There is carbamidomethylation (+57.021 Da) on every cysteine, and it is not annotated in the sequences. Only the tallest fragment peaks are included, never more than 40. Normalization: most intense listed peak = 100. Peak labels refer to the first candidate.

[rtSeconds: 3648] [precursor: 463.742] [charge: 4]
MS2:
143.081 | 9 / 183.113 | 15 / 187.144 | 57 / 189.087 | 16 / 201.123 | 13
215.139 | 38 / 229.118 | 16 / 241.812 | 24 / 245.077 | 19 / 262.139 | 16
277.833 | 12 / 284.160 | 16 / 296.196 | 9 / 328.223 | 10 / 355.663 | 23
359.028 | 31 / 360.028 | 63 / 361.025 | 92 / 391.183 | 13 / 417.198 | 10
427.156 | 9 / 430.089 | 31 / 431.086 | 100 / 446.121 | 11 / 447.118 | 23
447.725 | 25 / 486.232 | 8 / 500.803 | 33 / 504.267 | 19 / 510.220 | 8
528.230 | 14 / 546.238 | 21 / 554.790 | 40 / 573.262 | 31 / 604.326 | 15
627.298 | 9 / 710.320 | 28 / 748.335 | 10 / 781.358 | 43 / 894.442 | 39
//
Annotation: 262.14 is y2, 486.23 is y4, 573.26 is y5, 710.32 is y6, 355.66 is y6 2+, 781.36 is y7, 391.18 is y7 2+, 894.44 is y8, 447.73 is y8 2+, 504.27 is y9 2+, 554.79 is y10 2+, 604.33 is y11 2+, 189.09 is b2, 417.20 is b4, 546.24 is b5, 284.16 is b3-H2O, 528.23 is b5-H2O, 627.30 is b6-H2O, 328.22 is TLL internal, 427.16 is SSHD internal
Candidate: STLDEVVTLLAHSSHDK
P(correct): 99%
Calculated mass: 1850.9374 Da
Explained intensity: 40%
Backbone bonds with an ion: 12 of 16
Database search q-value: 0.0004
Protein match: Signal transduction histidine-protein kinase BarA (barA, P0AEC7)
Residues the ladder does not order: S1-T2, L3-D4, S14-H15, D16-K17

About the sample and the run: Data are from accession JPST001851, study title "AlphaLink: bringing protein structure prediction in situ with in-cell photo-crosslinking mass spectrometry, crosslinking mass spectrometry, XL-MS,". Sample from Escherichia coli. Experimental condition: run type: fraction series; strain: K12; material: cells; treatment: photo-leucine labelling and in-cell UV crosslinking; dose: 0.75 mM photo-leucine; time: 22 h growth; medium: M9 minimal medium with 0.2% glucose; extract: membrane fraction, crosslinked peptides enriched by SCX and SEC; fraction: SCX20_SEC10. The peptides result from digestion with trypsin. For these measurements the instrument was Orbitrap Fusion Lumos.